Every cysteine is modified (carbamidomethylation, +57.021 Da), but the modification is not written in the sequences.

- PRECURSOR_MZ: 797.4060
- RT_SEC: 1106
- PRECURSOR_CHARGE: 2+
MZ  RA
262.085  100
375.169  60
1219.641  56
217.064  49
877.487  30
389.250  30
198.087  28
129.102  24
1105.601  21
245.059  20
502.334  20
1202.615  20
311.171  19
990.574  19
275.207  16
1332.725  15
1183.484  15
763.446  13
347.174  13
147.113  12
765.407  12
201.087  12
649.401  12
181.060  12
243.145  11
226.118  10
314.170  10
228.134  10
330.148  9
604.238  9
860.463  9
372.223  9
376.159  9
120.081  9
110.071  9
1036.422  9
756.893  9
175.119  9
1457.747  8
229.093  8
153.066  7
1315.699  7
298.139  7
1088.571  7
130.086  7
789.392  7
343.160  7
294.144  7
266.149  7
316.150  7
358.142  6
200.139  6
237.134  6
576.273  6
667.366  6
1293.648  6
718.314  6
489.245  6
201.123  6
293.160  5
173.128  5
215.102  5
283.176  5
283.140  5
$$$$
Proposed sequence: M(+15.99)NINDINNFLNKK - 99%
Chemical formula: C68H112N20O22S
Precursor mass error: -0.4 ppm
Explained intensity: 71%
Backbone bonds with an ion: 11 of 12
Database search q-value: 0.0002
From protein: Acetate kinase (ackA, O52594)
Protein positions: 259-271
Observed mass: 1592.797 Da
Order not fixed by the main ion series: M1-N2
Ion assignments: F immonium at 120.08, y1-H2O at 129.10, y1-NH3 at 130.09, y1 at 147.11, b2-CH4SO at 198.09, internal-NI-CO at 200.14, internal-NI at 228.13, internal-NN at 229.09, internal-NK at 243.15, b2-NH3 at 245.06, b2 at 262.09, y2 at 275.21, b3-CH4SO at 311.17, internal-IND at 343.16, a3 at 347.17, b3-NH3 at 358.14, y3-NH3 at 372.22, b3 at 375.17, internal-NNF at 376.16, y3 at 389.25, internal-INNF at 489.25, y4 at 502.33, b5 at 604.24, y5 at 649.40, y6 at 763.45, p-CH4SO(2+) at 765.41, y7-NH3 at 860.46, y7 at 877.49, y8 at 990.57, y9-NH3 at 1088.57, y9 at 1105.60, y10-NH3 at 1202.62, y10 at 1219.64, y11-NH3 at 1315.70, y11 at 1332.73

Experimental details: Conditions of this sample: organism: SEM1b microbial consortium (Ruminiclostridium thermocellum, Coprothermobacter proteolyticus, Methanothermobacter thermautotrophicus and others); material: cells from culture; medium: spruce cellulose medium; time: 18 h. The protease used was trypsin. Recorded with HCD fragmentation (instrument: Q Exactive).